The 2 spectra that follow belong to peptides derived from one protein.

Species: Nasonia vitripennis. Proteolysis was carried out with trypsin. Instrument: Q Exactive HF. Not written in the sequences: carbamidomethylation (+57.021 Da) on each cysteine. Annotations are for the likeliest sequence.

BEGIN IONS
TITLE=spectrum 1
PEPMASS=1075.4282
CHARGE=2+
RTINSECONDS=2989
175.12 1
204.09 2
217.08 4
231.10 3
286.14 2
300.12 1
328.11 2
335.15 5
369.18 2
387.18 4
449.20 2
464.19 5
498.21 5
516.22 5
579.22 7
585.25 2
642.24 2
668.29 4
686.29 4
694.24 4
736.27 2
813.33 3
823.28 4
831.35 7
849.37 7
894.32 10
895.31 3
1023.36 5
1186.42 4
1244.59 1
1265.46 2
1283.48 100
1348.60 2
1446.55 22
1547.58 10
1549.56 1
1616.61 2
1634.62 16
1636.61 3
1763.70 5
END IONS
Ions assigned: y_1 +R 175.12, y_2 +C 335.15, y_3 +E 464.19, y_4 +D 579.22, y_5 +D 694.24, y_6 +E 823.28, y_7 +A 894.32, y_8 +E 1023.36, y_9 +Y 1186.42, y_10 +P 1283.48, y_10 2+ 642.24, y_11 +Y 1446.55, y_12 +T 1547.58, y_13 +S 1634.62, b_3 +GLD 286.14, b_4 +T 387.18, b_5 +E 516.22, y_10-H2O 1265.46, y_13-H2O 1616.61, b_4-H2O 369.18, b_5-H2O 498.21, b_6-H2O 585.25, b_7-H2O 686.29, b_8-H2O 849.37, internal DT 217.08, internal TE 231.10, internal STYP 449.20
Likeliest peptide: GLDTESTYPYEAEDDECR [0.99]

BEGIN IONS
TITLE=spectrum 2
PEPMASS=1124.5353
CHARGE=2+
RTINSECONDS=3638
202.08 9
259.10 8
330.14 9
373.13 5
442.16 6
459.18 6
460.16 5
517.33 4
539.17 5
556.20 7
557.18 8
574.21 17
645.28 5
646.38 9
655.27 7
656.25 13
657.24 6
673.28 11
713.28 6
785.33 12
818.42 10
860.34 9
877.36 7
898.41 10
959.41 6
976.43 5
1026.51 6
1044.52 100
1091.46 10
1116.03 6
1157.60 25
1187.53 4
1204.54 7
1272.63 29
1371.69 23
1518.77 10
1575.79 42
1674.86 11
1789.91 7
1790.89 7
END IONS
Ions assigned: y_4 517.33, y_5 +E 646.38, y_7 +GD 818.42, y_9 +PE 1044.52, y_10 +I 1157.60, y_11 +D 1272.63, y_12 +V 1371.69, y_13 +F 1518.77, y_14 +G 1575.79, y_15 +V 1674.86, b_2 +NS 202.08, b_3 +G 259.10, b_4 +A 330.14, b_5 +E 459.18, b_6 +D 574.21, b_7 +V 673.28, b_9 +GF 877.36, b_10 +V 976.43, b_11 +D 1091.46, b_12 +I 1204.54, y_9-H2O 1026.51, b_5-NH3 442.16, b_6-H2O 556.20, b_6-NH3 557.18, b_7-H2O 655.27, b_7-NH3 656.25, b_8-NH3 713.28, b_9-NH3 860.34, b_10-NH3 959.41, b_12-NH3 1187.53, a_7 645.28, parent-NH3 2+ 1116.03, internal GAED 373.13, internal PEGDEE 657.24
Likeliest peptide: NSGAEDVGFVDIPEGDEEKLK [0.99]

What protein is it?
Cathepsin L (A0A7M7QEV7).

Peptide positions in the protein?
GLDTESTYPYEAEDDECR (203-220), NSGAEDVGFVDIPEGDEEKLK (225-245).

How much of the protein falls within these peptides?
39 of the 339 residues, or 12%.